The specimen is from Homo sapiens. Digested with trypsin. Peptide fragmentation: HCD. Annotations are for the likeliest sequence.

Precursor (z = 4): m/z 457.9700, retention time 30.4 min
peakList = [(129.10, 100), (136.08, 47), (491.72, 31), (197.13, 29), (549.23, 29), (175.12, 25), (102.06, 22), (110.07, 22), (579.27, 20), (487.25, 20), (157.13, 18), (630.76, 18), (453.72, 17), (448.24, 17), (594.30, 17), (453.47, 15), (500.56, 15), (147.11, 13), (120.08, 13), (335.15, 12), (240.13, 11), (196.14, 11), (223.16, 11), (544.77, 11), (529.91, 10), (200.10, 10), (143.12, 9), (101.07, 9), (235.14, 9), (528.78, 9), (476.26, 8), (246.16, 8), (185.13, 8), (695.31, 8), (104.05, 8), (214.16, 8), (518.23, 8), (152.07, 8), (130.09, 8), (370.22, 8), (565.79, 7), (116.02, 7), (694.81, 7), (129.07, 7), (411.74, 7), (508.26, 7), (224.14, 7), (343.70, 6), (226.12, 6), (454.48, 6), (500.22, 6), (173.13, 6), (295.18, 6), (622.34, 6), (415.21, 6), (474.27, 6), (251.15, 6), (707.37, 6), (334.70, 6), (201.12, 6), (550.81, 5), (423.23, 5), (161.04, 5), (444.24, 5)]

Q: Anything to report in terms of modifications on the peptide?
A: Yes, the following: deamidation on N7, carbamidomethylation on C8 and carbamidomethylation on C13.

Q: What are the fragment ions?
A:
175.12,y(1)
335.15,y(2)
448.24,y(3)
579.27,y(4)
707.37,y(5)
491.72,y(7)²⁺
549.23,y(8)²⁺
630.76,y(9)²⁺
694.81,y(10)²⁺
529.91,y(12)³⁺
224.14,b(2)-H2O
295.18,b(3)-H2O
423.23,b(4)-H2O
415.21,b(7)-H2O²⁺
101.07,a(1)
214.16,a(2)
453.47,parent-H2O⁴⁺
104.05,imm M
136.08,imm Y
453.72,parent-H2O⁴⁺ 13C
695.31,y(10)²⁺ 13C

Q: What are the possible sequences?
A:
* QLAQKYN[Deamidated]C[Carbamidomethyl]DKMIC[Carbamidomethyl]R	almost certain, 99%

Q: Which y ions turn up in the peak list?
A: y1, y2, y3, y4, y5, y7, y8, y9, y10 and y12.

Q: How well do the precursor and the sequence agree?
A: With a calculated m/z of 457.9680, the error comes to +4.3 ppm.

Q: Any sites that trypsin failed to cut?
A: 2 skipped, after K5 and K10.